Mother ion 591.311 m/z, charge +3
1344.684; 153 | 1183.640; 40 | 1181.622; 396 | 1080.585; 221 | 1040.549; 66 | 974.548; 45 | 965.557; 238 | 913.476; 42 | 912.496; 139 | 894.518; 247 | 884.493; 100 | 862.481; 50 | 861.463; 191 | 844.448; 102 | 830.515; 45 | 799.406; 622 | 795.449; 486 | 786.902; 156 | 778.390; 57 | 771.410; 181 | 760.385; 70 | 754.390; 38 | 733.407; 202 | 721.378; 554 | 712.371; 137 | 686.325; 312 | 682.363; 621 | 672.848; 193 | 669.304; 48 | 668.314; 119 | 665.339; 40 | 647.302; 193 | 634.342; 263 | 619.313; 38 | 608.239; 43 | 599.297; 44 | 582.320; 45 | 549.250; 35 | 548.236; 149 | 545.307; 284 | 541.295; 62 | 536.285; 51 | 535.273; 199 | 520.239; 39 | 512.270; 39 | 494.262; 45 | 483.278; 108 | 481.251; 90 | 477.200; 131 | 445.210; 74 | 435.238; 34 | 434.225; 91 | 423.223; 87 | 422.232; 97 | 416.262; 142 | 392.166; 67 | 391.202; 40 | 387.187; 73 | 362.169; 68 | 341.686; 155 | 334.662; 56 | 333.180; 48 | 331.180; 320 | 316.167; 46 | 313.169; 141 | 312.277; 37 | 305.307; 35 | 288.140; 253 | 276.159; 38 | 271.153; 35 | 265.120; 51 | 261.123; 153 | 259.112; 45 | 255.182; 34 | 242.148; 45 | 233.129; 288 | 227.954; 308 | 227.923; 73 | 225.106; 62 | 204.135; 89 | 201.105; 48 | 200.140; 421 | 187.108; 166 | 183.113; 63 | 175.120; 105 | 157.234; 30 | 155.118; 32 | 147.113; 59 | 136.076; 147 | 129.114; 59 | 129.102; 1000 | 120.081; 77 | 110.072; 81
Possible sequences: {"AKMPYTDAVIHEIQR": "99%"}
Modified residues: none
Elemental formula: C78H126N22O23S
Calculated mass: 1770.9087 Da
Share of listed intensity explained: 57%
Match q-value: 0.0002
Fragment annotation:
ion	m/z
immonium H	110.072
immonium R	129.114
immonium Y	136.076
y1	175.120
b2-NH3	183.113
b2	200.140
internal-PY-CO	233.129
internal-IQ	242.148
internal-PY	261.123
internal-YT	265.120
b3-H2O	313.169
b3	331.180
y5^2	341.686
internal-PYT	362.169
internal-TDAV	387.187
internal-MPY	392.166
y3	416.262
internal-PYTD	477.200
y12^3	481.251
y8^2	483.278
y4	545.307
internal-PYTDA	548.236
y10-H2O^2	582.320
internal-PYTDAV	647.302
y5-NH3	665.339
y11^2	672.848
y5	682.363
y12-H2O^2	712.371
y12^2	721.378
y13-NH3^2	778.390
y13^2	786.902
y6	795.449
b14^2	799.406
y7	894.518
y8	965.557
y9	1080.585
y10	1181.622
y11	1344.684
Probable second peptide in the scan: NRPSSGSLIQVVTTEGK/3 at m/z 591.66, with y1 147.113, y2 204.135, b2 271.153, y3 333.180, y4 434.225, y5 535.273, y6 634.342, b7 686.325, y7 733.407, b9 912.496, y9 974.548, b10 1040.549

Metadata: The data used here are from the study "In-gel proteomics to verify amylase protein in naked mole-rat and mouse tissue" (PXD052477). The study's record names Mus musculus and Heterocephalus glaber. Recorded for this sample: extract: in-gel tryptic digest. Protease for the digest: trypsin. These are HCD spectra acquired on Orbitrap Exploris 480.